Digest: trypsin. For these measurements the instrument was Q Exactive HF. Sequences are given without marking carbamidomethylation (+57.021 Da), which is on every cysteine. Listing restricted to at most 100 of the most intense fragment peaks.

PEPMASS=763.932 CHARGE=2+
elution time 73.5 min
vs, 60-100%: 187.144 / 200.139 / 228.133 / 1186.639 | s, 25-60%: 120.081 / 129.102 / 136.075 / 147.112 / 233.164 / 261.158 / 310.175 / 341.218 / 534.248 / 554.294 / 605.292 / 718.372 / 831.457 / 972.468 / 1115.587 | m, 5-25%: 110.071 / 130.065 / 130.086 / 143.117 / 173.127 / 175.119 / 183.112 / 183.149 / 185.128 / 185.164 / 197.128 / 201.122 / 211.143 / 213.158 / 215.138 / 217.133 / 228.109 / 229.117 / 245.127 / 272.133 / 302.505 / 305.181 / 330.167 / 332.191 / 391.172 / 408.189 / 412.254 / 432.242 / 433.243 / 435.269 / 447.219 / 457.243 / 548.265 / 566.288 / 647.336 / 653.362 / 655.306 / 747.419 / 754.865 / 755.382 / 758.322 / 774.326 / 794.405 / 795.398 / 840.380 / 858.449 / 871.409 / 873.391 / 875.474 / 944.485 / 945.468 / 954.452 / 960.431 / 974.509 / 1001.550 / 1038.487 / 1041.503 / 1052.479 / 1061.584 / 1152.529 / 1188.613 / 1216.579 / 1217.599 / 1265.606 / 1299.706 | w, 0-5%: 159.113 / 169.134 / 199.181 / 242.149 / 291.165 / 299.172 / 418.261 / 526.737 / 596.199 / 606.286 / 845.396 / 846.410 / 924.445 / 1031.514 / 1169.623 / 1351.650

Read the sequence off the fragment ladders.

Neutral mass 1525.849 Da (precursor m/z 763.932, 2+).

y ladder as read from the C-terminus, with water plus a proton (19.018) as the base:
y1 147.112: +128.094 = K
y3 332.191: +185.079 = a gap (could be A + N, or G + Q, in either order)
y4 447.219: +115.028 = D
y5 534.248: +87.029 = S
y6 605.292: +71.044 = A
y7 718.372: +113.080 = L/I
y8 831.457: +113.085 = L/I
y10 1001.550: +170.093 = a gap (could be A + V, or G + L/I, in either order)
y11 1115.587: +114.037 = N
y12 1186.639: +71.052 = A
y13 1299.706: +113.067 = L/I
Beyond the last y ion, up to the whole peptide (MH+): 227.15 = a gap (could be A + R, or K + V, in either order)

Here is the b series, read from the N-terminus and starting from a proton (1.007):
b2 228.133: +227.126 = a gap (could be A + R, or L/I + N, or Q + V, in either order)
b3 341.218: +113.085 = L/I
b4 412.254: +71.036 = A

Reading, N- to C-terminus: [227.126 Da]LAN[170.093 Da]LLASD[185.079 Da]K (unresolved stretches are given as masses). I and L are not distinguished.

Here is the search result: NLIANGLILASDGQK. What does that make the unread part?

227.126: NL, 227.127 by calculation
170.093: GL, 170.106 by calculation
185.079: GQ, 185.080 by calculation
Its calculated mass is 1525.846 Da, and the precursor gives 1525.849.

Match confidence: high
Matched peaks: 129.102: y1-H2O, 130.086: y1-NH3, 147.112: y1, 200.139: a2, 228.133: b2, 299.172: internal IAN, 332.191: y3, 341.218: b3, 412.254: b4, 447.219: y4, 534.248: y5, 566.288: b6-NH3, 605.292: y6, 718.372: y7, 831.457: y8, 1001.550: y10, 1115.587: y11, 1169.623: y12-NH3, 1186.639: y12, 1299.706: y13
Further peaks fit a co-eluting peptide: LFINNEFVDAASGK [z=2] - 261.158: b2, 291.165: y3, 548.265: y6, 647.336: y7, 794.405: y8